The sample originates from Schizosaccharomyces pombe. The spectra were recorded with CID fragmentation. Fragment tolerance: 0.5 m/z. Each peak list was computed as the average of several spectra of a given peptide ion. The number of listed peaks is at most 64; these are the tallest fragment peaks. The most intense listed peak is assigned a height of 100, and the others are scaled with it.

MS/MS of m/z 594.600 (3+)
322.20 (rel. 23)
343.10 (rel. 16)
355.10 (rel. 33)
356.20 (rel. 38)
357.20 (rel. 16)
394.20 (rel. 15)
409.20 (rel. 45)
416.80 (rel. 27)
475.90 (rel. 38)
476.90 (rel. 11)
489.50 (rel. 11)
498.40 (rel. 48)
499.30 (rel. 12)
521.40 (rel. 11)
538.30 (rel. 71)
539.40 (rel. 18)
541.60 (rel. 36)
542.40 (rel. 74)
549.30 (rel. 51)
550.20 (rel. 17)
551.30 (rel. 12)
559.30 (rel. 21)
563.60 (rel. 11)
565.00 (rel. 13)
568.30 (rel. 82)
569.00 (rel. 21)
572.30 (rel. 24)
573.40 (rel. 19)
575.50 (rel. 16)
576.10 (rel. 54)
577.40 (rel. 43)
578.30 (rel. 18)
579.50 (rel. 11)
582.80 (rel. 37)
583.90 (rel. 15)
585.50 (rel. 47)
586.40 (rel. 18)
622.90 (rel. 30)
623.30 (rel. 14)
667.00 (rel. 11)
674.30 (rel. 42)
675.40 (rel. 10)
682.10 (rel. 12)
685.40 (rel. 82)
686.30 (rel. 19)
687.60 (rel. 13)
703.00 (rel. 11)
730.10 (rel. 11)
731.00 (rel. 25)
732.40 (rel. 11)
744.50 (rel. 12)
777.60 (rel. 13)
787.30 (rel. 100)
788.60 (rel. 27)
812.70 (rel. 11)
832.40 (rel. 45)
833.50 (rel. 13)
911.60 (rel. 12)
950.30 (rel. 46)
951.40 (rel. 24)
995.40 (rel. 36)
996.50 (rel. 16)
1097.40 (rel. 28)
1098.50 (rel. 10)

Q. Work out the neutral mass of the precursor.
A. 1780.778 Da, found by subtracting 1.00728 from the m/z and multiplying the difference by 3.

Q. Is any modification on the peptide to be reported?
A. Yes, this peptide carries oxidation on M5.

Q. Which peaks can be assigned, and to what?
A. y2 at 322.20 | y3 at 409.20 | y4 at 538.30 | y5 at 685.40 | y6 at 832.40 | y6^2+ at 416.80 | y7 at 995.40 | y7^2+ at 498.40 | b6 at 674.30 | b7 at 787.30 | b7^2+ at 394.20 | b8 at 950.30 | b8^2+ at 475.90 | b9 at 1097.40 | b9^2+ at 549.30 | b10^2+ at 622.90 | b11^2+ at 687.60 | b12^2+ at 731.00 | y4 isotope at 539.40 | b6 isotope at 675.40 | y5 isotope at 686.30 | y6 isotope at 833.50 | b8 isotope at 951.40 | y7 isotope at 996.50 | b9 isotope at 1098.50

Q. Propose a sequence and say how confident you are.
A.
* NDPEM[Oxidation]AIYFFESFR: almost certain, 99%

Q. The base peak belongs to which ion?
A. For m/z 787.30, the assignment is b7: the first 7 residues (NDPEMAI), charge 1+.

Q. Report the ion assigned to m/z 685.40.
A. m/z: 685.40 | Ion: y5 | Description: the last 5 residues (FESFR), charge 1+